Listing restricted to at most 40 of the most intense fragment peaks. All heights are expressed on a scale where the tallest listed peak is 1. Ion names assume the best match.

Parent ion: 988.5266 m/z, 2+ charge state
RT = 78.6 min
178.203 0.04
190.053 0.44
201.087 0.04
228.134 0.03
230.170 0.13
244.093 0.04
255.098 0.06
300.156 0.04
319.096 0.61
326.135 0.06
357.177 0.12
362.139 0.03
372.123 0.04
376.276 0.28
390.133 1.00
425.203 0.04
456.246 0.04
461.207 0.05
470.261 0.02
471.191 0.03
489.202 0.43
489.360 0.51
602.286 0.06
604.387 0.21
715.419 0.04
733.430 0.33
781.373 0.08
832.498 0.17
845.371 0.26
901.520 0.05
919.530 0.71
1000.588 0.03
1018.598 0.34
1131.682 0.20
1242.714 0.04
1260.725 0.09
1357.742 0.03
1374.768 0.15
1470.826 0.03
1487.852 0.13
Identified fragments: b3+ at 390.13 | y6+ at 919.53 | b2+ at 319.10 | y2+ at 489.36 | b1+ at 190.05 | b4+ at 489.20 | y7+ at 1018.60 | y4+ at 733.43 | y1+ at 376.28 | b7+ at 845.37 | y3+ at 604.39 | y8+ at 1131.68 | y5+ at 832.50 | y10+ at 1374.77 | y11+ at 1487.85 | intact tag at 230.17 | internal LNE at 357.18 | y9+ at 1260.73 | b7-CH4SO+ at 781.37 | b3-CH4SO+ at 326.14 | b5+ at 602.29 | b2-CH4SO+ at 255.10 | a4+ at 461.21 | y6-H2O+ at 901.52 | internal VLNE at 456.25 | internal EAV at 300.16 | internal NE at 244.09 | internal EA at 201.09 | b3-H2O+ at 372.12 | y4-H2O+ at 715.42 | b4-CH4SO+ at 425.20 | y9-H2O+ at 1242.71 | a3+ at 362.14 | y7-H2O+ at 1000.59 | internal LN at 228.13 | y10-NH3+ at 1357.74 | y11-NH3+ at 1470.83 | b4-H2O+ at 471.19 | internal LNEL at 470.26
What it could be: {"[+42.0106]-M[+15.9949]EAVLNELVSVEDLK[+229.1629]": "99%"}
PTMs: acetylation on the N-terminus, oxidation on M1 and a TMT 6/10/11-plex tag on K15 | Mass error: -0.0 ppm | Explained intensity: 99% | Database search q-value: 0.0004 | Neutral mass: 1975.039 Da | Residues the ladder does not order: none

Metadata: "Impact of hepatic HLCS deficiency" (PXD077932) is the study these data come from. The biological material was derived from Mus musculus. Conditions of this sample: run type: fraction series; material: liver; genotype: Hlcs floxed; time: 24 h fasted; tmt mix: eGFP-injected control and iCre-injected Hlcs liver knockout; fraction: 19. The peptides come from proteins digested with trypsin. Acquired on Orbitrap Fusion Lumos with HCD.